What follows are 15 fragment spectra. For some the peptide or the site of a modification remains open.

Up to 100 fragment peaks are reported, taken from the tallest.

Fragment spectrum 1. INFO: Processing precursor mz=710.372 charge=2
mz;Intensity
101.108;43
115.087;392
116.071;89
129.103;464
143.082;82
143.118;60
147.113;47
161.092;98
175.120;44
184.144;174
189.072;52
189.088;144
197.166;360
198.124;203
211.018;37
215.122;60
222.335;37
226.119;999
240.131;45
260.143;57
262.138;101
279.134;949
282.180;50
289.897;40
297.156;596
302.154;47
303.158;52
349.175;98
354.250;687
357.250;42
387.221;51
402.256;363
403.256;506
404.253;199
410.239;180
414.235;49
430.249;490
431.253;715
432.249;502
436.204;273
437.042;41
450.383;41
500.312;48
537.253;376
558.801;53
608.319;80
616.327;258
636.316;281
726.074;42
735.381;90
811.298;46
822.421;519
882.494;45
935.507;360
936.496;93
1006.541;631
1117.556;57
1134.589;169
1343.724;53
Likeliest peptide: STPQALSVVTSSDK
Match confidence: 99%
Modifications: none
Explained intensity: 38%
Backbone bonds with an ion: 12 of 13
Precursor neutral mass: 1418.729 Da
Ion assignments: K immonium 101.108; y1-18 129.103; y1 147.113; a2 161.092; b2 189.088; y2 262.138; PQA internal 297.156; y3 349.175; SVVT internal 387.221; PQAL internal 410.239; y4 436.204; y5 537.253; y11-18^2 558.801; y12^2 616.327; y6 636.316; y7 735.381; y8 822.421; y9 935.507; y10 1006.541; y11-17 1117.556; y11 1134.589

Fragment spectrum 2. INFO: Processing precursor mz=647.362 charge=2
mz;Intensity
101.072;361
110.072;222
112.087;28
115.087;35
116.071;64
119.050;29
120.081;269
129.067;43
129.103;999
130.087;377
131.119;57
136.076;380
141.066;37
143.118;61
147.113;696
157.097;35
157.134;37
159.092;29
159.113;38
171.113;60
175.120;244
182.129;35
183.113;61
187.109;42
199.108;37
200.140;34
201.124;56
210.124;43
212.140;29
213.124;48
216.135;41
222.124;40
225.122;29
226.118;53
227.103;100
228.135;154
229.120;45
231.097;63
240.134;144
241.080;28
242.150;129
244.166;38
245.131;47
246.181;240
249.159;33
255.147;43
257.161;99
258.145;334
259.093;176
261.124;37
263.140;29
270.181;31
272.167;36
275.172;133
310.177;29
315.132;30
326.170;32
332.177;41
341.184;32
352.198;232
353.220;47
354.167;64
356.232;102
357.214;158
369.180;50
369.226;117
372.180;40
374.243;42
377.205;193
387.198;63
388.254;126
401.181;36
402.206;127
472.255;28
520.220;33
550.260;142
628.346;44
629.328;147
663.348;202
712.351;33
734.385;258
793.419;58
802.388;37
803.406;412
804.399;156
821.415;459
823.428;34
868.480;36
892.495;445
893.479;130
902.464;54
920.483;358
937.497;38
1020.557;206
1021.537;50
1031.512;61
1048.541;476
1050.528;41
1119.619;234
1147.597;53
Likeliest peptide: RTEYIASVQVK
Match confidence: 99%
Modifications: none
Explained intensity: 58%
Backbone bonds with an ion: 8 of 10
Precursor neutral mass: 1292.709 Da
Ion assignments: Q immonium 101.072; R-17 immonium 112.087; y1-18 129.103; y1-17 130.087; Y immonium 136.076; y1 147.113; SV-28 internal 159.113; SV internal 187.109; VQ-28 internal 200.140; VQ internal 228.135; TE internal 231.097; ASV-18 internal 240.134; y2 246.181; ASV internal 258.145; b5^2 332.177; y3-18 356.232; y3-17 357.214; y3 374.243; b3 387.198; b7-18^2 402.206; b4 550.260; b5 663.348; b6 734.385; a7 793.419; b7-18 803.406; b7 821.415; b8-18 902.464; b8 920.483; b9-17 1031.512; b9 1048.541; a10 1119.619; b10 1147.597

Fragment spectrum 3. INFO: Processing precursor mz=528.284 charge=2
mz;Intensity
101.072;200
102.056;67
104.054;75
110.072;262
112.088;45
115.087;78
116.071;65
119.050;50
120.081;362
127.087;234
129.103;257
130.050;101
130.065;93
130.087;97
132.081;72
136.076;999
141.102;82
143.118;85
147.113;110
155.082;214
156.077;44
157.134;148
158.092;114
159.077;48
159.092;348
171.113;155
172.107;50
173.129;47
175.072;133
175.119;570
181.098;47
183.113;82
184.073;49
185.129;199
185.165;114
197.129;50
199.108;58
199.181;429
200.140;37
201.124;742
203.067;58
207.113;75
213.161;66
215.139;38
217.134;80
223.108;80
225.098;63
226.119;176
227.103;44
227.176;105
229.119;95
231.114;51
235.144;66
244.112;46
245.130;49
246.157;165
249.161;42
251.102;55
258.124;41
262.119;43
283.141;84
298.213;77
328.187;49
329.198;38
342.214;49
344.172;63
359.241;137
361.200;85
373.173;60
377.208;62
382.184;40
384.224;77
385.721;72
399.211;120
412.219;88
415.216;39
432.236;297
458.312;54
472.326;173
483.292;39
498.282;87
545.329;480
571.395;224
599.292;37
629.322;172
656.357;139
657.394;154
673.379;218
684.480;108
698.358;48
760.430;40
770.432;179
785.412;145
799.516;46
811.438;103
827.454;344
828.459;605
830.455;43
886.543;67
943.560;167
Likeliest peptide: DLGPQIAWR
Match confidence: 99%
Modifications: none
Explained intensity: 27%
Backbone bonds with an ion: 6 of 8
Precursor neutral mass: 1054.553 Da
Ion assignments: Q immonium 101.072; R-17 immonium 112.088; y1-17 158.092; W immonium 159.092; y1 175.119; a2 201.124; b2 229.119; GPQ internal 283.141; y2-17 344.172; y2 361.200; y6-17^2 377.208; y6^2 385.721; y3 432.236; y5-17 656.357; y5 673.379; y6 770.432; y7 827.454

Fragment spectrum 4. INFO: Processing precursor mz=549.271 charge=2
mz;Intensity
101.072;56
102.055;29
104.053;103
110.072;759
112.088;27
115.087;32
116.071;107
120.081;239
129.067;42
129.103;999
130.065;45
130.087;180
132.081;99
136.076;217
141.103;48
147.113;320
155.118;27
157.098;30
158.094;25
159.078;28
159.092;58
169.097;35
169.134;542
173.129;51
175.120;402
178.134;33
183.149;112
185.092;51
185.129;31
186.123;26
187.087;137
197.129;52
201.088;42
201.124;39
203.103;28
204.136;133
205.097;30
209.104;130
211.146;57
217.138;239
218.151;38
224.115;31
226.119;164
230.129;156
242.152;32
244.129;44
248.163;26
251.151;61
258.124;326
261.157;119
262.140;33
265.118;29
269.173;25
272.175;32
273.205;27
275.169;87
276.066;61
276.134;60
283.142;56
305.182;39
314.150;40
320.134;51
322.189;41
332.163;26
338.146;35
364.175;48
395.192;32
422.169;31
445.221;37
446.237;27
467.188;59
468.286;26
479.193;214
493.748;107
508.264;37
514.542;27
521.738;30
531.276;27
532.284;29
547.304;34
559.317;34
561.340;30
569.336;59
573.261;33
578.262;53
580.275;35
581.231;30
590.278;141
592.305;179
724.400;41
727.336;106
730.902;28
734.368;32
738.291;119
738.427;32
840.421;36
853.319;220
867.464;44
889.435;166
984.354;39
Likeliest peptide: AWIHAEENK
Match confidence: 98%
Modifications: none
Explained intensity: 37%
Backbone bonds with an ion: 5 of 8
Precursor neutral mass: 1096.527 Da
Ion assignments: E immonium 102.055; H immonium 110.072; y1-18 129.103; y1-17 130.087; y1 147.113; W immonium 159.092; a2 230.129; y2-17 244.129; b2 258.124; y2 261.157; HAE-18 internal 320.134; IHA internal 322.189; HAE internal 338.146; y6^2 364.175; HAEE internal 467.188; b4 508.264; y5 590.278; y6 727.336; y7 840.421

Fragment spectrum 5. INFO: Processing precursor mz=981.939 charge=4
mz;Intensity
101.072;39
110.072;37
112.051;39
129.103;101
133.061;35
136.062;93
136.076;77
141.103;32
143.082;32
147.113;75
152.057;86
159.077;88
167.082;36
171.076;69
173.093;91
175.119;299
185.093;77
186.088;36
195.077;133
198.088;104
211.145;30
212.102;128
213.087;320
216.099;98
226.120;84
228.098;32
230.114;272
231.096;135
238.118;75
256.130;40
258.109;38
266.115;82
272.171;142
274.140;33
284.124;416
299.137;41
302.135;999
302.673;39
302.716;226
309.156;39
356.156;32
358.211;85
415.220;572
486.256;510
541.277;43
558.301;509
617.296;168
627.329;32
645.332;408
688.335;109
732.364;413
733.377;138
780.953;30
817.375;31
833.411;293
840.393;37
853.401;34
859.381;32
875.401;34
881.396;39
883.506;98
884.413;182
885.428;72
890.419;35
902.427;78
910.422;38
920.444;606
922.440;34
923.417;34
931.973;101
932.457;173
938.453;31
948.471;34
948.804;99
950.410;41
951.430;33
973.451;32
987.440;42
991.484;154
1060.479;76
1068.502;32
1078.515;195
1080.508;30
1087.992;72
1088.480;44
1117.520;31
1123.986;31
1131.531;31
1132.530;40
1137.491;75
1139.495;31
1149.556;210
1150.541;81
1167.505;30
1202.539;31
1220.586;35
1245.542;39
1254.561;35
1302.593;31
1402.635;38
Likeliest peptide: (ac)-STAIAMAAS(ph)PAPHDRPNYGSDVSANTAASASTSSPSAQR
Match confidence: 98%
Modifications: acetylation on the N-terminus and phosphorylation on S9
Explained intensity: 69%
Backbone bonds with an ion: 18 of 38
Precursor neutral mass: 3923.727 Da
Ion assignments: Q immonium 101.072; H immonium 110.072; Y immonium 136.076; AA internal 143.082; SA internal 159.077; SP-18 internal 167.082; TA internal 173.093; y1 175.119; SP internal 185.093; AN internal 186.088; NT-18 internal 198.088; PN internal 212.102; b2-18 213.087; NT internal 216.099; AAS internal 230.114; b2 231.096; PSA-18 internal 238.118; PSA internal 256.130; a3 274.140; b3-18 284.124; b3 302.135; b4 415.220; b5 486.256; y5-17 541.277; y5 558.301; b6 617.296; y6 645.332; b7 688.335; y7 732.364; y8 833.411; y9-18 902.427; y9 920.444; b18-98^2 938.453; b18^2 987.440; y10 991.484; y11 1078.515; b22-98^2 1117.520; y12-18 1131.531; y12-17 1132.530; y12 1149.556; y13 1220.586; b24^2 1245.542

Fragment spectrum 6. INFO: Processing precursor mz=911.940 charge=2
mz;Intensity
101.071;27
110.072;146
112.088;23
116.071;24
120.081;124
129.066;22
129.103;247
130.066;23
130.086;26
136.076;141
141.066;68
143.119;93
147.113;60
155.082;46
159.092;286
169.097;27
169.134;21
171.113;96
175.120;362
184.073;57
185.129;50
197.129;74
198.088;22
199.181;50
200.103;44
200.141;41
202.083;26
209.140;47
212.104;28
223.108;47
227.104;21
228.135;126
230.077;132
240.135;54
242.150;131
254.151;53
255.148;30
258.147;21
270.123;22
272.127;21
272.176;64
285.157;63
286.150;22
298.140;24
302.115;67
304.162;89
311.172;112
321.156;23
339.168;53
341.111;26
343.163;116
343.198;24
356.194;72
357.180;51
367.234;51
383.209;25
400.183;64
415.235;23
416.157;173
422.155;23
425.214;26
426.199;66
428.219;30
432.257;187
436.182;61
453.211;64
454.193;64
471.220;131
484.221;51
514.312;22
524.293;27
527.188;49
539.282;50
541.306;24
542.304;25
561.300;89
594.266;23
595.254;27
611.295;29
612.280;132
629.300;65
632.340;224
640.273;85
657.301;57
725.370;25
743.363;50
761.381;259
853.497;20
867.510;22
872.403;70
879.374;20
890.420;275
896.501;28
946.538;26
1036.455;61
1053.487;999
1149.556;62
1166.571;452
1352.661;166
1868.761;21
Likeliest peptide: AGLNDWIYEEAEKER
Match confidence: 90%
Modifications: none
Explained intensity: 67%
Backbone bonds with an ion: 13 of 14
Precursor neutral mass: 1821.865 Da
Ion assignments: a2 101.071; R-17 immonium 112.088; b2 129.066; Y immonium 136.076; GL-28 internal 143.119; W immonium 159.092; GL internal 171.113; y1 175.120; LN-28 internal 200.141; ND-28 internal 202.083; LN internal 228.135; ND internal 230.077; EK-18 internal 240.135; b3 242.150; EK internal 258.147; GLN internal 285.157; y2-18 286.150; DW internal 302.115; y2 304.162; b4-17 339.168; LND internal 343.163; b4 356.194; GLND internal 400.183; y3-17 415.235; NDW internal 416.157; YEE internal 422.155; y3 432.257; b5-18 453.211; b5-17 454.193; b5 471.220; y4 561.300; y5 632.340; b6-17 640.273; b6 657.301; y6-18 743.363; y6 761.381; y7 890.420; y8-17 1036.455; y8 1053.487; y9 1166.571; y10 1352.661

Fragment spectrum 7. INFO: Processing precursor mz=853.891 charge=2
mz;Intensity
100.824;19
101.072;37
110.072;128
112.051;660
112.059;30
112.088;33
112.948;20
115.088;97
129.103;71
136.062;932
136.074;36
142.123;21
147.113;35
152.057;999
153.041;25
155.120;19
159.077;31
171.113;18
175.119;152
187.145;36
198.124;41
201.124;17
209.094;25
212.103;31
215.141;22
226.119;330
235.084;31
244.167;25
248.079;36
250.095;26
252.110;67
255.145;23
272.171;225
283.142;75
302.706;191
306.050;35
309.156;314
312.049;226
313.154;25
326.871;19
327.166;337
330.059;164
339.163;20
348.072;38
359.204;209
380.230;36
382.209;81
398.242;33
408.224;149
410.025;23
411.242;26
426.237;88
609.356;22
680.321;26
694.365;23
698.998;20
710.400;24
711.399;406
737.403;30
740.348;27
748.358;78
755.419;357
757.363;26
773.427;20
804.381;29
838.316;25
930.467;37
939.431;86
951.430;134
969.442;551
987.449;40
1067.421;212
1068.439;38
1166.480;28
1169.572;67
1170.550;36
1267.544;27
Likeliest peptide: ITPQTVPDQNSS(ph)PSR
Match confidence: 80%
Competing matches: ITPQTVPDQNS(ph)SPSR (confidence 15%)
Positional isomers that this scan does not fully resolve.
Precursor neutral mass: 1705.767 Da
Ion assignments (first sequence): Q immonium 101.072; R-17 immonium 112.088; y1 175.119; a2 187.145; b2 215.141; y3 359.204; y14-98^2 748.358; y7-98 757.363; y7-17 838.316; y9-98 969.442; y9 1067.421; y10 1166.480; y11-98 1169.572; y11 1267.544

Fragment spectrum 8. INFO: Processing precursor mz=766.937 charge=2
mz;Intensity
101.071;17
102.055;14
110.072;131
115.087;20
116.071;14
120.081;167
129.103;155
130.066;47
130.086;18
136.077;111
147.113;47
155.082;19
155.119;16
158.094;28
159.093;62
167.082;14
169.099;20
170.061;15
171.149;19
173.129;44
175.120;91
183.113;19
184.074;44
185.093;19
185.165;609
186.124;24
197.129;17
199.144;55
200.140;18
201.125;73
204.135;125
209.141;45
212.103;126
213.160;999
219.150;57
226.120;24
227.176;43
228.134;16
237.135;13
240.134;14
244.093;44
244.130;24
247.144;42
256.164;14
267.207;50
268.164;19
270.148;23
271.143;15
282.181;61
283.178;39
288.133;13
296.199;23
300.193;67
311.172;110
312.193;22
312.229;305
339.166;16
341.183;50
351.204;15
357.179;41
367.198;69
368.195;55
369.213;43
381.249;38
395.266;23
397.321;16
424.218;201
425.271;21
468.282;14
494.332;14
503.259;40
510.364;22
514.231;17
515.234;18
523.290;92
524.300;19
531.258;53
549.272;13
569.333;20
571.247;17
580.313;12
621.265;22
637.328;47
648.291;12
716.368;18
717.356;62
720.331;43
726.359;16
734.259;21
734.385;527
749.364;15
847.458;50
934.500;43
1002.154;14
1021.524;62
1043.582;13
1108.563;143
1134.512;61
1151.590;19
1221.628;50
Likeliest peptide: IVVLSSSLPNVGYGK
Match confidence: 99%
Modifications: none
Explained intensity: 68%
Backbone bonds with an ion: 13 of 14
Precursor neutral mass: 1531.859 Da
Ion assignments: y1-18 129.103; y1-17 130.086; Y immonium 136.077; y1 147.113; VV-28 internal 171.149; LS-28 internal 173.129; LS-18 internal 183.113; a2 185.165; y2-18 186.124; VV internal 199.144; LS internal 201.125; y2 204.135; PN internal 212.103; b2 213.160; VLS-18 internal 282.181; VLS internal 300.193; PNV internal 311.172; b3 312.229; y3 367.198; PNVG internal 368.195; y4 424.218; b5-18 494.332; y5 523.290; PNVGY internal 531.258; y6 637.328; y7-17 717.356; y7 734.385; y8 847.458; y9 934.500; y10 1021.524; y11 1108.563

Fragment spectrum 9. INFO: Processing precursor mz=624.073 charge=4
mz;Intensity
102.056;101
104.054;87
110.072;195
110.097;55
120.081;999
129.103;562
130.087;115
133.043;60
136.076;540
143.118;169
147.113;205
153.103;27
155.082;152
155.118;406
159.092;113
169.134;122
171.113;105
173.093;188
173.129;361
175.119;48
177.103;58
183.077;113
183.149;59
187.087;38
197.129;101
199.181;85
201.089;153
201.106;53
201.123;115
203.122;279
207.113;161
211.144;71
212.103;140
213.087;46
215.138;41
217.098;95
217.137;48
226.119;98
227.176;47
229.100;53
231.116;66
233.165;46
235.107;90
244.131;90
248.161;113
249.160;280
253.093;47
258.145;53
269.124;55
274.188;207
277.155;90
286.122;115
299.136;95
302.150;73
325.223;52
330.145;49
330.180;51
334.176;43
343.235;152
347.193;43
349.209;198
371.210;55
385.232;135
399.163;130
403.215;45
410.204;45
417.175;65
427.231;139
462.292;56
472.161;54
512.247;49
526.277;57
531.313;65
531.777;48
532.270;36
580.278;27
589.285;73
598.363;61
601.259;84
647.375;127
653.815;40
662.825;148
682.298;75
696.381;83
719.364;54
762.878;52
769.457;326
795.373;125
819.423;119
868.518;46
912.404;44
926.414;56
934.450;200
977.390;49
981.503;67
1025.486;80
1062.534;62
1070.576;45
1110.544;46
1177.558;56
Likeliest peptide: VMC(cam)SSHPLLPMGLSDVPNSKPVK
Match confidence: 90%
Modifications: carbamidomethylation on C3
Explained intensity: 21%
Backbone bonds with an ion: 8 of 22
Precursor neutral mass: 2492.263 Da
Ion assignments: M immonium 104.054; H immonium 110.072; y1-18 129.103; y1-17 130.087; C(cam) immonium 133.043; y1 147.113; a2 203.122; b2 231.116; y3-18 325.223; y3 343.235; y7^2 385.232; y7 769.457; y8 868.518; b8 912.404; b9 1025.486; y10 1070.576

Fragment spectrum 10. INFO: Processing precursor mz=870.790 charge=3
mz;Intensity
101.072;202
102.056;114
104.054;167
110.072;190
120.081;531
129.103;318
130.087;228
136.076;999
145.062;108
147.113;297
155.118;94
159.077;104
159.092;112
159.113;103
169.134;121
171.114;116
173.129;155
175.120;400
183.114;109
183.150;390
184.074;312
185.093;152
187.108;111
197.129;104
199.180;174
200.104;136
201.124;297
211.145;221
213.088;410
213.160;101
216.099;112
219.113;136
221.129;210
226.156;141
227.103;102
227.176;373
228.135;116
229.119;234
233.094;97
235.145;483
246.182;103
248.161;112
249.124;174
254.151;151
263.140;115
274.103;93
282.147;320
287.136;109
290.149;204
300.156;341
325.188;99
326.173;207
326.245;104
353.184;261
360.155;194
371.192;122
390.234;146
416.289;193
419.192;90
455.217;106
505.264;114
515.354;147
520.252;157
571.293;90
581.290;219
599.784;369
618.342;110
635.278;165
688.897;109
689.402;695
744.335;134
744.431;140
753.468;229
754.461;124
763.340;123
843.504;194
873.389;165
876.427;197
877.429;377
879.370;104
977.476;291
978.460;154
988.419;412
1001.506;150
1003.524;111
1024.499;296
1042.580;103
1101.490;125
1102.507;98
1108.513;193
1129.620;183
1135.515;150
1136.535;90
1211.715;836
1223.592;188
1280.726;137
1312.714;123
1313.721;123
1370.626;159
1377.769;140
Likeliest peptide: ILVC(cam)PPTYGMYSVSAQVNDVGLVK
Match confidence: 90%
Modifications: carbamidomethylation on C4
Explained intensity: 20%
Backbone bonds with an ion: 11 of 23
Precursor neutral mass: 2609.348 Da
Ion assignments: Q immonium 101.072; M immonium 104.054; y1-18 129.103; y1-17 130.087; Y immonium 136.076; y1 147.113; a2 199.180; b2 227.176; y2 246.182; b3 326.245; y4 416.289; y5 515.354; y7 744.431; y8 843.504; b9 1001.506; y10 1042.580; y11 1129.620

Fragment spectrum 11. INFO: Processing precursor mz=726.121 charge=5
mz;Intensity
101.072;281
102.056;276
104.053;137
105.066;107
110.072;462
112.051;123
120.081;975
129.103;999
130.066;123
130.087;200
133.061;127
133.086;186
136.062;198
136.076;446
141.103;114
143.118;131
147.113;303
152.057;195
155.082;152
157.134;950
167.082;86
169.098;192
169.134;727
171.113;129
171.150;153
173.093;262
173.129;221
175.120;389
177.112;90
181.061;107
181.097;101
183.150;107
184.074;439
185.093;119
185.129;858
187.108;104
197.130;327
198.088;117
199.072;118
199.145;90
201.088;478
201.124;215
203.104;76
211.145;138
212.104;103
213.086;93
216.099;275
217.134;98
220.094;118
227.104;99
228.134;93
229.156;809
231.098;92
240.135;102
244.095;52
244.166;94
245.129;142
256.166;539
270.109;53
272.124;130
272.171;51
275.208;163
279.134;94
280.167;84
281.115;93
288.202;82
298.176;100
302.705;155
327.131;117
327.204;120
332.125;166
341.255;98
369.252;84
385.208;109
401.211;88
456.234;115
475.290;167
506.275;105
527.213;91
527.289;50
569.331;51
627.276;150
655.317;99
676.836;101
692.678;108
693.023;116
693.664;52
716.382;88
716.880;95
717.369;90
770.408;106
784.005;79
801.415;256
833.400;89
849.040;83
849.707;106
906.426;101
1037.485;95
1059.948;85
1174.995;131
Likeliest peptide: ALALAEAESQPVTES(ph)EAAHDEHEDSGAPNDAEKK
Match confidence: 50%
Competing matches: ALALAEAESQPVTESEAAHDEHEDS(ph)GAPNDAEKK (confidence 25%); ALALAEAES(ph)QPVTESEAAHDEHEDSGAPNDAEKK (confidence 10%); ALALAEAESQPVT(ph)ESEAAHDEHEDSGAPNDAEKK (confidence 10%)
Positional isomers that this scan does not fully resolve.
Precursor neutral mass: 3625.569 Da
Ion assignments (first sequence): Q immonium 101.072; E immonium 102.056; H immonium 110.072; y1-18 129.103; y1-17 130.087; y1 147.113; a2 157.134; b2 185.129; SGA-18 internal 198.088; SGA internal 216.099; b3 256.166; AEA internal 272.124; y2 275.208; PVT-18 internal 280.167; PVT internal 298.176; PND internal 327.131; a4 341.255; b4 369.252; ALAE internal 385.208; y7^2 401.211; y9-18^2 456.234; y4 475.290; PNDAE internal 527.213; b6 569.331; y7 801.415; y20-98^2 1059.948; b22-18^2 1174.995

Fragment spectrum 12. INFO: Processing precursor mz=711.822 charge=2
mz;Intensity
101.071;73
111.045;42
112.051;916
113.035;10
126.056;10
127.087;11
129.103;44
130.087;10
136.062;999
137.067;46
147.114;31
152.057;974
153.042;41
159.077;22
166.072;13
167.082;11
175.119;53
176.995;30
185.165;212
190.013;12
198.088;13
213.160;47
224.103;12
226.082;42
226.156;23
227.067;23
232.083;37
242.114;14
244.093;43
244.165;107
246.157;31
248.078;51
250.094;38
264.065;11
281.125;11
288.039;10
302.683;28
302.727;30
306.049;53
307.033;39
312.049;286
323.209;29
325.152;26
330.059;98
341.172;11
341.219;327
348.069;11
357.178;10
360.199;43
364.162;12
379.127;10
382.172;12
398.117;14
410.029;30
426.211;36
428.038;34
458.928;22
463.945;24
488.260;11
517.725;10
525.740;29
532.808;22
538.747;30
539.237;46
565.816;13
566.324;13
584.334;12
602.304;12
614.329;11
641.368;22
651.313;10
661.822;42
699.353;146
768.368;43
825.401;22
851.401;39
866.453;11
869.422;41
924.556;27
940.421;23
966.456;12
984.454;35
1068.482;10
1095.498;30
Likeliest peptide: VIQDTS(ph)PNQNAR
Match confidence: 85%
Competing matches: VIQDT(ph)SPNQNAR (confidence 10%)
Positional isomers that this scan does not fully resolve.
Modifications: phosphorylation on S6
Explained intensity: 18%
Backbone bonds with an ion: 8 of 11
Precursor neutral mass: 1421.629 Da
Ion assignments (first sequence): Q immonium 101.071; y1 175.119; a2 185.165; b2 213.160; y2 246.157; b3-18 323.209; b3 341.219; y3 360.199; y4 488.260; y5 602.304; y6 699.353; y7-98 768.368; y8-98 869.422; y9-98 984.454

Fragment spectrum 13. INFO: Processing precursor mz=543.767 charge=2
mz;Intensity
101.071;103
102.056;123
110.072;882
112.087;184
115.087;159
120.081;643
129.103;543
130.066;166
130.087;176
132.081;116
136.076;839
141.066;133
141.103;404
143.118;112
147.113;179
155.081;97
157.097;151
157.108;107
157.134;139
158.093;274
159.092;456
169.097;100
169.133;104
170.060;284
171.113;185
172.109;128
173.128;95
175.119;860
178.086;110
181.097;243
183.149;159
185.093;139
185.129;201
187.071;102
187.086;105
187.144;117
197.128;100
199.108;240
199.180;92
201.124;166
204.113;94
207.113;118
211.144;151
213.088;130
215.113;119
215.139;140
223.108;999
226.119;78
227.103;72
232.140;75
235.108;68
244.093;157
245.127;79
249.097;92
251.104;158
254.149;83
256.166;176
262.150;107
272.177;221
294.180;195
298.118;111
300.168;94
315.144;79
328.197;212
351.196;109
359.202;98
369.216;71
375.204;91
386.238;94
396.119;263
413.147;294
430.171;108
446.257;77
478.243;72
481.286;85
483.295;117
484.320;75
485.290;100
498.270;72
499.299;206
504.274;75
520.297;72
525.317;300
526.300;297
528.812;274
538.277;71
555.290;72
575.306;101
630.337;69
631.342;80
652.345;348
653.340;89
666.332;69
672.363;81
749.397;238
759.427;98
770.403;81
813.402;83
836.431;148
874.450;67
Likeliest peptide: SYSPPGFGFK
Match confidence: 99%
Modifications: none
Explained intensity: 27%
Backbone bonds with an ion: 8 of 9
Precursor neutral mass: 1085.519 Da
Ion assignments: F immonium 120.081; y1-18 129.103; y1-17 130.087; Y immonium 136.076; y1 147.113; a2 223.108; b2 251.104; y2 294.180; y3 351.196; y7^2 375.204; y4 498.270; y5 555.290; y6 652.345; y7 749.397; y8 836.431

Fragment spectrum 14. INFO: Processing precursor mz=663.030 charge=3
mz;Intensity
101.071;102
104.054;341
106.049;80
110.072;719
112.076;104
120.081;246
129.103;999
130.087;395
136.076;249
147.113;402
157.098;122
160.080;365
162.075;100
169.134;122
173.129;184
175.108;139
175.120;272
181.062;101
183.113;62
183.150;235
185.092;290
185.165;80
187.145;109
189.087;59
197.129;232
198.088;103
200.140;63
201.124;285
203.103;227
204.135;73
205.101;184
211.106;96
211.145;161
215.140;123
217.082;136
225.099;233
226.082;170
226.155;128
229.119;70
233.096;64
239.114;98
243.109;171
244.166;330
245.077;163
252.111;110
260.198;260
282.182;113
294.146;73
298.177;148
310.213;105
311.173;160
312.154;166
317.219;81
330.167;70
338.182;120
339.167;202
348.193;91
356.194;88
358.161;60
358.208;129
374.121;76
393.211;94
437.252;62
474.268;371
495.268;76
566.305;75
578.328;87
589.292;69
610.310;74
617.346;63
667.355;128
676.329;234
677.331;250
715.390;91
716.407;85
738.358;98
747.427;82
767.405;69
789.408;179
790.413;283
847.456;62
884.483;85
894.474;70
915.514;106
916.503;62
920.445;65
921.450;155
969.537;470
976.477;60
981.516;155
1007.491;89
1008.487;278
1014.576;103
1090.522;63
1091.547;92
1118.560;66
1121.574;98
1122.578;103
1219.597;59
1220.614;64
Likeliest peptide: QNLVSIITHSNITAHNPK
Match confidence: 99%
Modifications: none
Explained intensity: 31%
Backbone bonds with an ion: 12 of 17
Precursor neutral mass: 1986.068 Da
Ion assignments: a1 101.071; H immonium 110.072; y1-18 129.103; y1-17 130.087; y1 147.113; b2-18 225.099; b2-17 226.082; y2-18 226.155; b2 243.109; y2 244.166; b3-18 338.182; b3-17 339.167; b3 356.194; y3 358.208; b4-18 437.252; y4 495.268; y5 566.305; y11^2 610.310; y6 667.355; y8 894.474; y9 981.516; y10 1118.560

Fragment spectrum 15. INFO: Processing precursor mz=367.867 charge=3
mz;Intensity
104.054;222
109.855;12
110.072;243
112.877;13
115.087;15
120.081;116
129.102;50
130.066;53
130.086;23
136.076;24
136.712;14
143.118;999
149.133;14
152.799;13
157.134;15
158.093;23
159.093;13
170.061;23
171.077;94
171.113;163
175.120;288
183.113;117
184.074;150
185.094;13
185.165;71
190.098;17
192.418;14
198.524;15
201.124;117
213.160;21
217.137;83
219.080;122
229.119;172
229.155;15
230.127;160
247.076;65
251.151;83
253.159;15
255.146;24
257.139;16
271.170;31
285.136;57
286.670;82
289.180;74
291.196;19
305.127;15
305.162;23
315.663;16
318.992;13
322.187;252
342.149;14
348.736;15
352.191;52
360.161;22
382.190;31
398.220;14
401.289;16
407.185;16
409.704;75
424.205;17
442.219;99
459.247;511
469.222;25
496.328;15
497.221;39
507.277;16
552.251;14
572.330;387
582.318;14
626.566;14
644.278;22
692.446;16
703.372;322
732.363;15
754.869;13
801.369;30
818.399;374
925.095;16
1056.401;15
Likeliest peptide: AVLDMLHFR
Match confidence: 99%
Modifications: none
Explained intensity: 80%
Backbone bonds with an ion: 7 of 8
Precursor neutral mass: 1100.579 Da
Ion assignments: M immonium 104.054; H immonium 110.072; F immonium 120.081; a2 143.118; y1-17 158.093; b2 171.113; y1 175.120; VL-28 internal 185.165; LD-28 internal 201.124; VL internal 213.160; DM-28 internal 219.080; LD internal 229.119; y3^2 230.127; DM internal 247.076; LH internal 251.151; HF-28 internal 257.139; HF internal 285.136; y4^2 286.670; y2-17 305.162; y2 322.187; y5^2 352.191; LDM internal 360.161; MLH internal 382.190; LHF internal 398.220; y6^2 409.704; y3-17 442.219; y3 459.247; DMLH internal 497.221; y4 572.330; y5 703.372; y6-17 801.369; y6 818.399

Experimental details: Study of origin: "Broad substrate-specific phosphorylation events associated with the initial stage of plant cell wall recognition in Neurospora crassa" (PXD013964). Sample from Neurospora crassa. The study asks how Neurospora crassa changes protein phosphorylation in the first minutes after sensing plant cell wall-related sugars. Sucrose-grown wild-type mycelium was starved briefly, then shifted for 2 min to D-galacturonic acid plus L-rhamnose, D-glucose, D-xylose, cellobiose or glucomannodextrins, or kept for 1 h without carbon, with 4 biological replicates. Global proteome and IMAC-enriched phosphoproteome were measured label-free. The proteins were cleaved with trypsin. These spectra were measured on Q Exactive.